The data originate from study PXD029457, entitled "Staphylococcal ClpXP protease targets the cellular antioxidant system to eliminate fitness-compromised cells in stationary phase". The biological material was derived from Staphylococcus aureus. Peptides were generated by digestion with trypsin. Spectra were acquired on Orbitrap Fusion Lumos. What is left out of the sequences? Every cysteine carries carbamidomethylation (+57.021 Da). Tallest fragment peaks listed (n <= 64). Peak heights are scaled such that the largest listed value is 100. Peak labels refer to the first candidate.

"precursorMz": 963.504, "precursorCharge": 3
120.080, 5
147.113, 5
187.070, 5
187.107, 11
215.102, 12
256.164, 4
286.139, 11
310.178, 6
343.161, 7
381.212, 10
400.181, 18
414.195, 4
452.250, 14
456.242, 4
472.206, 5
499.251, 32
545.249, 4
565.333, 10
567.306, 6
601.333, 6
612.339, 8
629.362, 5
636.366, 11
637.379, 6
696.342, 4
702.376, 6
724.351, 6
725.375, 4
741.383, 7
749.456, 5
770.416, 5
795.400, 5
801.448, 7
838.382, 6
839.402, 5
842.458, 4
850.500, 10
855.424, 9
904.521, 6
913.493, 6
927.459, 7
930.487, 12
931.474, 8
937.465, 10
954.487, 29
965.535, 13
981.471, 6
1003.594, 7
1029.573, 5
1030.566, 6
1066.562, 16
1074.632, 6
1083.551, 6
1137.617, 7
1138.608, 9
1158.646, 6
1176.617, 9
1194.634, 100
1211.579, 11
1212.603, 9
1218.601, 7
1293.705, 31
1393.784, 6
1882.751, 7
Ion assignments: 147.113 [y1+]; 310.178 [y2+]; 381.212 [y3+]; 452.250 [y4+]; 565.333 [y5+]; 636.366 [y6+]; 749.456 [y7+]; 850.500 [y8+]; 965.535 [y9+]; 1066.562 [y10+]; 1137.617 [y11+]; 1194.634 [y12+]; 1293.705 [y13+]; 215.102 [b2+]; 286.139 [b3+]; 400.181 [b4+]; 499.251 [b5+]; 612.339 [b6+]; 741.383 [b7+]; 855.424 [b8+]; 954.487 [b9+]; 1211.579 [b11+]; 1176.617 [y12-H2O+]; 724.351 [b7-NH3+]; 838.382 [b8-NH3+]; 937.465 [b9-NH3+]; 187.107 [a2+]; 187.070 [internal DA]; 256.164 [internal VVG]; 343.161 [internal ENV]; 414.195 [internal QVDA]; 456.242 [internal NVLE]; 472.206 [internal ENVE]
Possible sequences: {"DVANVLENVEQVDAVVGATDTIALAAYK": 0.99}
PTMs: none
Formula: C126H206N32O45
Theoretical neutral mass: 2887.4815 Da
Cleavages seen: 22 of 27
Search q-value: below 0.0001
Order not fixed by the main ion series: D1-V2, E10-Q11, V12-V15